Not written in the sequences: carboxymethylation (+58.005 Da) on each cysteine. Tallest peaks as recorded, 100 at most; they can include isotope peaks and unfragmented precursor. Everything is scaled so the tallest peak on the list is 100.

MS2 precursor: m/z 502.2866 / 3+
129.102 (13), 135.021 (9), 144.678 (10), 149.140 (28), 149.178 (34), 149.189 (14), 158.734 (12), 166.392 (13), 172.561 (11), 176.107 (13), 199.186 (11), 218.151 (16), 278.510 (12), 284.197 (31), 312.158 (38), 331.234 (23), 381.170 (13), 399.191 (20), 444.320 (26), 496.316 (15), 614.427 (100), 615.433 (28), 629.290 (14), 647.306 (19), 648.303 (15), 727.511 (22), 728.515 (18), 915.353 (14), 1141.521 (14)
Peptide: FTSPVDMLGILLAK (0.90)
Formula: C70H117N15O19S; Precursor error: +0.6 ppm; Matched intensity: 63%; Neutral mass: 1503.838 Da; Residues whose order the peaks leave open: F1-D6, G9-I10, A13-K14
Fragment annotation:
129.102: y1-H2O
218.151: y2
284.197: int LGI
312.158: int PVD
331.234: y3
399.191: int SPVD
444.320: y4
614.427: y6
615.433: y6 isotope
629.290: b6-H2O
647.306: b6
648.303: b6 isotope
727.511: y7
728.515: y7 isotope

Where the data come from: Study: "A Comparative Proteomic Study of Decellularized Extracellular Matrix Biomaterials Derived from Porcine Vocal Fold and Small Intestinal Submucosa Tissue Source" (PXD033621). Sample organism: Sus scrofa. Conditions of this sample: material: vocal fold; treatment: decellularized. Digestion enzyme: trypsin. The instrument was Orbitrap Fusion.